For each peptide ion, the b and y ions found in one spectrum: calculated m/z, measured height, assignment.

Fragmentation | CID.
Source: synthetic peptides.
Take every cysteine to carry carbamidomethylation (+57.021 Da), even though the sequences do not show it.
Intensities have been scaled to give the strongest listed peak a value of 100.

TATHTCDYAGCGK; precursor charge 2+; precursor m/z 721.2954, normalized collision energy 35
364.165 7 y3
394.156 2 b7²⁺
411.199 12 b4
421.186 21 y4
492.223 17 y5
512.246 13 b5
539.717 1 b10²⁺
584.729 85 y10²⁺
635.253 100 y11²⁺
648.243 1 b12²⁺
655.287 61 y6
670.772 10 y12²⁺
672.277 11 b6
770.314 17 y7
787.304 42 b7
930.344 54 y8
950.367 10 b8
1021.404 18 b9
1031.392 91 y9
1078.426 8 b10
1168.451 14 y10
1238.457 11 b11
1269.499 6 y11
1295.478 5 b12

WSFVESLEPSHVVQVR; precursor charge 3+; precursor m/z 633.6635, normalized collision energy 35
274.119 8 b2
369.224 2 y6²⁺
402.246 1 y3
421.187 5 b3
461.267 48 y8²⁺
501.314 3 y4
520.255 7 b4
525.788 24 y9²⁺
582.330 19 y10²⁺
600.383 2 y5
625.846 47 y11²⁺
649.298 2 b5
650.304 1 b11²⁺
690.367 67 y12²⁺
736.330 1 b6
737.442 2 y6
739.902 55 y13²⁺
813.436 100 y14²⁺
849.414 3 b7
856.952 31 y15²⁺
862.936 1 b15²⁺
921.526 4 y8
978.457 2 b8

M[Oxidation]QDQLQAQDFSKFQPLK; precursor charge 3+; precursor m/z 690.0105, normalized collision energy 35
276.101 5 b2
357.250 9 y3
391.128 3 b3
424.255 2 y7²⁺
485.308 2 y4
497.790 5 y8²⁺
519.187 5 b4
555.303 8 y9²⁺
619.332 7 y10²⁺
632.271 11 b5
718.827 25 b12²⁺
760.472 6 y6
775.422 31 y13²⁺
831.367 10 b7
839.452 17 y14²⁺
847.504 5 y7
856.391 4 b14²⁺
896.965 100 y15²⁺
960.994 10 y16²⁺
994.572 3 y8
1074.452 2 b9
1109.599 3 y9
1237.658 1 y10
1308.695 2 y11
1436.753 1 y12

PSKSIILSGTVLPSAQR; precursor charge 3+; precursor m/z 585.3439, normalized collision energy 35
279.653 18 y5²⁺
313.187 3 b3
336.195 7 y6²⁺
370.239 2 b7²⁺
374.215 2 y3
413.755 2 b8²⁺
436.253 2 y8²⁺
442.266 2 b9²⁺
461.247 6 y4
492.790 5 b10²⁺
508.280 2 y10²⁺
513.303 5 b5
542.324 29 b11²⁺
558.299 100 y5
564.822 3 y11²⁺
598.866 16 b12²⁺
626.387 14 b6
647.392 1 b13²⁺
671.383 42 y6
690.909 1 b14²⁺
721.422 1 y14²⁺
726.427 2 b15²⁺
739.471 12 b7
770.452 10 y7
826.503 3 b8
871.500 4 y8
883.525 2 b9
928.521 2 y9
984.572 2 b10
1015.553 1 y10
1083.641 10 b11
1196.725 3 b12

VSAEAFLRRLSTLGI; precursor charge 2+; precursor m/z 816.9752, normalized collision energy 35
302.207 3 y3
387.187 3 b4
437.743 1 b8²⁺
458.225 5 b5
490.287 3 y5
514.832 6 y9²⁺
515.793 14 b9²⁺
572.335 6 b10²⁺
588.367 5 y10²⁺
603.371 3 y6
605.293 4 b6
615.851 7 b11²⁺
623.885 100 y11²⁺
666.375 9 b12²⁺
688.406 5 y12²⁺
718.377 3 b7
722.917 12 b13²⁺
723.925 12 y13²⁺
751.428 53 b14²⁺
759.472 30 y7
767.441 8 y14²⁺
874.478 13 b8
915.573 4 y8
1028.657 3 y9
1030.579 4 b9
1175.726 1 y10
1230.695 5 b11
1246.763 1 y11

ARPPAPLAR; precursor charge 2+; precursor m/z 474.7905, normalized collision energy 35
175.119 5 y1
211.629 4 b4²⁺
228.146 25 b2
228.650 3 y4²⁺
246.156 1 y2
295.674 1 b6²⁺
352.216 2 b7²⁺
361.221 21 y7²⁺
387.735 2 b8²⁺
439.272 3 y8²⁺
456.293 3 y4
493.288 4 b5
624.383 3 y6
703.425 6 b7
721.436 100 y7
774.462 10 b8

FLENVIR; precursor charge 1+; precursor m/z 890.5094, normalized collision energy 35
261.160 3 b2
288.203 3 y2
387.271 4 y3
390.202 5 b3
501.314 100 y4
504.245 10 b4
603.314 31 b5
630.357 4 y5
716.398 7 b6
743.441 4 y6

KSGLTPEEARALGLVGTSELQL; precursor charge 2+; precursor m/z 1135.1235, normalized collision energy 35
373.245 2 y3
386.240 2 b4
487.287 11 b5
570.804 1 b11²⁺
584.340 1 b6
589.319 3 y5
627.346 2 b12²⁺
655.857 1 b13²⁺
678.896 1 y13²⁺
690.367 2 y6
712.399 4 b14²⁺
713.383 8 b7
714.414 2 y14²⁺
747.388 11 y7
761.933 6 b15²⁺
790.444 3 b16²⁺
840.968 12 b17²⁺
842.425 14 b8
843.457 3 y16²⁺
846.457 16 y8
884.484 8 b18²⁺
891.983 7 y17²⁺
913.463 6 b9
942.507 3 y18²⁺
949.005 52 b19²⁺
959.541 4 y9
999.049 5 y19²⁺
1005.547 76 b20²⁺
1016.562 13 y10
1027.560 5 y20²⁺
1069.564 100 b10
1071.076 14 y21²⁺
1140.601 4 b11
1200.683 2 y12
1253.685 49 b12
1310.706 13 b13
1356.785 14 y13
1423.790 38 b14
1427.822 33 y14
1522.859 78 b15
1556.864 14 y15
1579.880 10 b16
1680.928 6 b17
1685.907 2 y16
1767.960 3 b18
1782.960 81 y17
1884.007 15 y18
1897.003 6 b19
1997.091 1 y19